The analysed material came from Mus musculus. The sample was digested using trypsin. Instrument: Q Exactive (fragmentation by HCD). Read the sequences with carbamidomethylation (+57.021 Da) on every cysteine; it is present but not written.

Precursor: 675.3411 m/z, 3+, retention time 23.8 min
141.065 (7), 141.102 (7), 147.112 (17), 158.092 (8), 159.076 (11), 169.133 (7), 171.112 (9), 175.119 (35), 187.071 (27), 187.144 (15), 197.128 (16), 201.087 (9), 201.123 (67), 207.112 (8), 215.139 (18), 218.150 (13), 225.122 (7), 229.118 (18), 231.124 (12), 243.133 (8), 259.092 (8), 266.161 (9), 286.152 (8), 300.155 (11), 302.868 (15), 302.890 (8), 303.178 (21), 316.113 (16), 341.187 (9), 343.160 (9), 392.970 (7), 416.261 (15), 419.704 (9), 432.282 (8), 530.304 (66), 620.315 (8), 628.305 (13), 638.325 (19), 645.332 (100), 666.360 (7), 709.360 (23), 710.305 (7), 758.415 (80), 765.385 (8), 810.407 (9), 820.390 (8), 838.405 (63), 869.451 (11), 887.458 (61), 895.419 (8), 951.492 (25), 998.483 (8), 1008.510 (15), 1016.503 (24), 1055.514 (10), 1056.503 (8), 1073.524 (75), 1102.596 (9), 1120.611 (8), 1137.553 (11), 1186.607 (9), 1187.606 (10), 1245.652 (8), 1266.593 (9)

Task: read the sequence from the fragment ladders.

The uncharged mass of the precursor at m/z 675.3411 (3+) is 2023.001 Da.

y series (read from the C-terminus; start 19.018, water plus a proton):
y1 175.119: +156.101 = R
y2 303.178: +128.059 = Q
y3 416.261: +113.083 = L/I
y4 530.304: +114.043 = N
y5 645.332: +115.028 = D
y6 758.415: +113.083 = L/I
y7 887.458: +129.043 = tentatively E
y8 1016.503: +129.045 = E
y9 1073.524: +57.021 = G
y10 1186.607: +113.083 = L/I
Final y -> MH+: 837.40 = an open gap

Series: b; read from: N-terminus; start: a proton (1.007):
b2 266.161: +265.154 = a gap that could be H + K
b? 638.325: +372.164 = tentatively W + W
b? 709.360: +71.035 = A
b? 838.405: +129.045 = E
b? 951.492: +113.087 = L/I
b? 1008.510: +57.018 = G
b? 1137.553: +129.043 = E
b? 1266.593: +129.040 = tentatively E

These singly charged ions give only part of the sequence: (265.154 Da)(372.164 Da)AELGE(129.040 Da)LDNLQR. L is written for L/I.

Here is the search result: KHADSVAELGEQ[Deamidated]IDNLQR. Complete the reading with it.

KH accounts for the 265.154 gap (calc. 265.154).
ADSV accounts for the 372.164 gap (calc. 372.164).
Q[Deamidated] accounts for the 129.040 gap (calc. 129.043).
The whole peptide comes to 2022.997 Da, against 2023.001 measured.

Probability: 99%
Fragment ions: y5 at 645.332; y6 at 758.415; y9 at 1073.524; ID-CO internal at 201.123; y4 at 530.304; b8 at 838.405; y7 at 887.458; y1 at 175.119; AD internal at 187.071; b9 at 951.492; y8 at 1016.503; b7 at 709.360; y2 at 303.178; b6 at 638.325; EL-CO internal at 215.139; ID internal at 229.118; GEQ[Deamidated] internal at 316.113; b10 at 1008.510; y3 at 416.261; y5-NH3 at 628.305; b11 at 1137.553; VAE internal at 300.155; y7-H2O at 869.451; AD-CO internal at 159.076; y10 M+1 at 1187.606; y9-H2O at 1055.514; a8 at 810.407; b12 at 1266.593; VA internal at 171.112; b8²⁺ at 419.704; y10 at 1186.607; IDN internal at 343.160; AE internal at 201.087; b2 at 266.161; y1-NH3 at 158.092; EQ[Deamidated] internal at 259.092; EL internal at 243.133; y8-H2O at 998.483; b6-H2O at 620.315; y9-NH3 at 1056.503; b8-H2O at 820.390; y2-NH3 at 286.152; EL-H2O internal at 225.122